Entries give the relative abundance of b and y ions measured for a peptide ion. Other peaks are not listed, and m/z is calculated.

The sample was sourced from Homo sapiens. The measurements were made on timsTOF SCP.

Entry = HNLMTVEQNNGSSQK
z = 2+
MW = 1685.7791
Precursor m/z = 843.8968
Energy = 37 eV
252.109|61 [b2]
365.193|69 [b3]
496.234|100 [b4]
597.281|49 [b5]
620.300|25 [y6]
696.350|77 [b6]
862.401|84 [y8]
991.444|43 [y9]
1435.685|69 [y13]

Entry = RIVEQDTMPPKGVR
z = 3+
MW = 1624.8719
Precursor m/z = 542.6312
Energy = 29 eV
230.156|13 [y4^2+]
270.192|17 [b2]
274.187|23 [y2]
278.682|42 [y5^2+]
327.208|36 [y6^2+]
331.209|21 [y3]
369.261|48 [b3]
421.722|24 [b7^2+]
443.252|13 [y8^2+]
459.304|27 [y4]
498.303|68 [b4]
556.357|45 [y5]
626.362|24 [b5]
653.409|100 [y6]
676.853|38 [b12^2+]
726.387|8 [b13^2+]
735.393|19 [y13^2+]
741.389|45 [b6]
784.450|17 [y7]
842.437|30 [b7]
885.497|5 [y8]
973.477|9 [b8]
1000.524|16 [y9]

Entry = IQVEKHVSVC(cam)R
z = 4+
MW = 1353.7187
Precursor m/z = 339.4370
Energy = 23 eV
335.150|86 [y2]
434.218|63 [y3]
521.250|80 [y4]
598.356|100 [b5]
620.318|61 [y5]
621.325|69 [y10^2+]

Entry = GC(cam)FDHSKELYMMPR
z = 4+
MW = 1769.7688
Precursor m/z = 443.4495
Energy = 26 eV
272.172|100 [y2]
365.128|56 [b3]
403.212|40 [y3]
481.195|44 [b8^2+]
534.253|60 [y4]
534.272|19 [y8^2+]
537.737|27 [b9^2+]
617.214|36 [b5]
619.269|94 [b10^2+]
697.316|42 [y5]
810.400|40 [y6]
832.341|36 [b7]
1154.570|21 [y9]

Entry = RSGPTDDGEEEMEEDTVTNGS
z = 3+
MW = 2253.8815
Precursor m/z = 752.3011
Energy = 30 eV
244.140|78 [b2]
277.114|68 [y3]
378.162|86 [y4]
393.672|68 [b8^2+]
458.194|55 [b9^2+]
477.230|66 [y5]
499.262|45 [b5]
522.715|100 [b10^2+]
578.278|13 [y6]
587.236|49 [b11^2+]
614.289|83 [b6]
652.757|77 [b12^2+]
693.305|54 [y7]
717.278|92 [b13^2+]
729.316|35 [b7]
781.799|53 [b14^2+]
786.338|55 [b8]
822.348|31 [y8]
839.313|62 [b15^2+]
889.836|70 [b16^2+]
915.380|21 [b9]
951.390|64 [y9]
989.895|22 [b18^2+]
1044.423|87 [b10]
1082.431|21 [y10]
1173.465|13 [b11]

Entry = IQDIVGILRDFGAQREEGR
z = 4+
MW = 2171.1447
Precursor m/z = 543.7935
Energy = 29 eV
232.140|57 [y2]
323.667|68 [y5^2+]
357.177|59 [b3]
361.183|63 [y3]
387.696|92 [y6^2+]
451.726|43 [y8^2+]
490.226|37 [y4]
525.260|100 [y9^2+]
582.773|28 [y10^2+]
660.824|50 [y11^2+]
851.953|42 [y15^2+]
908.495|27 [y16^2+]

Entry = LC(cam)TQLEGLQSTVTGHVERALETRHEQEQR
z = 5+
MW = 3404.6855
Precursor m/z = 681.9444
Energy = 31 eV
274.122|84 [b2]
303.178|87 [y2]
375.170|73 [b3]
503.228|55 [b4]
542.268|81 [y8^2+]
560.279|66 [y4]
616.312|100 [b5]
663.331|61 [y10^2+]
689.321|41 [y5]
745.355|20 [b6]
802.376|95 [b7]
826.380|45 [y6]
915.460|27 [b8]
1043.519|84 [b9]
1138.578|25 [y19^2+]

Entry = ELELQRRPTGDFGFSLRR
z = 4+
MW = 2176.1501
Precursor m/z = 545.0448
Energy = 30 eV
331.220|42 [y2]
368.217|50 [y6^2+]
372.177|34 [b3]
441.751|51 [y7^2+]
444.304|43 [y3]
463.264|36 [b7^2+]
485.261|40 [b4]
499.264|42 [y8^2+]
527.775|31 [y9^2+]
531.336|32 [y4]
626.825|54 [y11^2+]
648.339|100 [b11^2+]
678.405|41 [y5]
721.873|38 [b12^2+]
750.384|39 [b13^2+]
769.420|17 [b6]
823.918|33 [b14^2+]

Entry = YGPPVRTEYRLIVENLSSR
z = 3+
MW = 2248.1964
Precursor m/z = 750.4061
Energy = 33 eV
318.145|25 [b3]
349.183|50 [y3]
353.180|29 [y6^2+]
462.267|22 [y4]
576.310|68 [y5]
610.315|32 [b10^2+]
670.367|60 [b6]
675.380|100 [y11^2+]
705.353|35 [y6]
739.902|26 [y12^2+]
772.933|41 [b13^2+]
804.421|32 [y7]
837.454|63 [b14^2+]
900.457|6 [b8]
917.505|32 [y8]
1030.589|45 [y9]

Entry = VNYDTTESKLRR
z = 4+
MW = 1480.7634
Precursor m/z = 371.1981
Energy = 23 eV
330.219|100 [y5^2+]
377.182|31 [b3]
394.741|72 [y6^2+]
445.264|88 [y7^2+]
492.209|54 [b4]
495.788|65 [y8^2+]
553.302|46 [y9^2+]
634.833|73 [y10^2+]
659.431|83 [y5]